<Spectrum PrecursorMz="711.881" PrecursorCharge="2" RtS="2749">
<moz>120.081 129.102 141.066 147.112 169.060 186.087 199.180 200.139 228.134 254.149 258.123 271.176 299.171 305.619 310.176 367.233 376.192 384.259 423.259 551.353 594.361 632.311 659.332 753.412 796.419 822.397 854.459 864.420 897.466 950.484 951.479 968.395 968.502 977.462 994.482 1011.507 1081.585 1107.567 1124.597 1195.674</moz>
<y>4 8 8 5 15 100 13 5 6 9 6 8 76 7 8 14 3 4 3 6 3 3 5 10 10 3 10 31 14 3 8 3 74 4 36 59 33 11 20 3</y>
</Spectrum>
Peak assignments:
ion	m/z
y1	147.112
y2	310.176
y3	423.259
y4	594.361
y6	796.419
y7	897.466
y8	1011.507
y9	1124.597
b2	186.087
b3	299.171
y1-H2O	129.102
y8-NH3	994.482
y9-NH3	1107.567
b2-NH3	169.060
a3	271.176
NL-CO internal	200.139
NL internal	228.134
ID: ANLINTSDK[+43.0058]LYK
P(correct): 85%
Close rivals: none of these [15%]
Modified residues: carbamylation on K9 | Theoretical neutral mass: 1421.7514 Da | Intensity explained: 59% | Backbone bonds with an ion: 9 of 11

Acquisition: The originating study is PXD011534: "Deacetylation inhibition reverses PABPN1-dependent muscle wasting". Species: Mus musculus. Recorded for this sample: genotype: PABPN1 knockdown (shRNA); extract: acetyl-lysine peptide enrichment. Digest: trypsin. Mass spectrometer used: Q Exactive.